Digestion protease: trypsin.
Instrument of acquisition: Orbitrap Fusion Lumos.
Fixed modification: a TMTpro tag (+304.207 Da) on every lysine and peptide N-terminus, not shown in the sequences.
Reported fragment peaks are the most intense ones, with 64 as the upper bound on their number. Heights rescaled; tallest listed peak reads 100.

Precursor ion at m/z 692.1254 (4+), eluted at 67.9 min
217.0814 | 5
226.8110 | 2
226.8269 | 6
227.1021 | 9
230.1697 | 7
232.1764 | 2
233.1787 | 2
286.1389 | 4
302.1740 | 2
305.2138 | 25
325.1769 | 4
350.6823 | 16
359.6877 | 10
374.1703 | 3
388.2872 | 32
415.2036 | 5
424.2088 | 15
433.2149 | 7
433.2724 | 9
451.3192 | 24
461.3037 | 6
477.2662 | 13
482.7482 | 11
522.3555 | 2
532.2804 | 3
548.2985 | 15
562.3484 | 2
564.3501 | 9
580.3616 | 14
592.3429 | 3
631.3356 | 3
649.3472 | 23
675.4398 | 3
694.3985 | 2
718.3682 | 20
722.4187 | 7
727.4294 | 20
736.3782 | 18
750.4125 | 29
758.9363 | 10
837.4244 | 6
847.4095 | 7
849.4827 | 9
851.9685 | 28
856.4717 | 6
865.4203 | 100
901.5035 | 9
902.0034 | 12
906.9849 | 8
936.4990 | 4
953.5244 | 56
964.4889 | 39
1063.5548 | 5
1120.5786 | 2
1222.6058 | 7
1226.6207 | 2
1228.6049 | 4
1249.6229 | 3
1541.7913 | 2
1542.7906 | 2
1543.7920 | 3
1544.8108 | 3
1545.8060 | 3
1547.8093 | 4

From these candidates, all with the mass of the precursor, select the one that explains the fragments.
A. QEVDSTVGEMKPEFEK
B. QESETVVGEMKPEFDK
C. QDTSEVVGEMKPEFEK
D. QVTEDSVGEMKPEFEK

Choice C (QDTSEVVGEMKPEFEK). Matched b and y ions per candidate: 15 for A, 3 for B, 19 for C and 15 for D.

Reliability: firm, 99%
Fragment matches: 217.0814 (int(DT)), 227.1021 (int(PE)), 286.1389 (int(VGE)), 305.2138 (whole tag), 374.1703 (int(PEF)), 433.2724 (b(1)), 451.3192 (y(1)), 477.2662 (y(5) 2+), 548.2985 (b(2)), 562.3484 (y(2)-H2O), 564.3501 (int(MK)), 580.3616 (y(2)), 631.3356 (b(3)-H2O), 649.3472 (b(3)), 718.3682 (b(4)-H2O), 727.4294 (y(3)), 736.3782 (b(4)), 750.4125 (int(GEMK)), 758.9363 (y(7) 2+), 837.4244 (a(5)), 847.4095 (b(5)-H2O), 851.9685 (y(9) 2+), 856.4717 (y(4)), 865.4203 (b(5)), 901.5035 (y(10) 2+), 902.0034 (y(10) 2+ iso1), 906.9849 (b(11) 2+), 936.4990 (y(5)-NH3), 953.5244 (y(5)), 964.4889 (b(6)), 1063.5548 (b(7)), 1120.5786 (b(8)), 1249.6229 (b(9))